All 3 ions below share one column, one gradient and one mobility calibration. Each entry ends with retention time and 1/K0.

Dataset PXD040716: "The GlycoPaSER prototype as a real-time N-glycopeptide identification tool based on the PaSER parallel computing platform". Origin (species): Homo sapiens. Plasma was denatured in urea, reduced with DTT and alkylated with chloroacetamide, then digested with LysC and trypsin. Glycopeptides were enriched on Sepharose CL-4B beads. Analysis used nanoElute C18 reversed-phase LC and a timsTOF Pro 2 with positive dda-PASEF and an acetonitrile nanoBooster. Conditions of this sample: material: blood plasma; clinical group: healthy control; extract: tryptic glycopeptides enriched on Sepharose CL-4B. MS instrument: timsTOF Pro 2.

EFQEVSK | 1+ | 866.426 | 12.1 min | 1.185
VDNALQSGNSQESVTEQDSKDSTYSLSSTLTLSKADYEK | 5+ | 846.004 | 10.2 min | 1.107
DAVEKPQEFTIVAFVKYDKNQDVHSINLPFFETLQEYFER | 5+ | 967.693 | 15.4 min | 1.085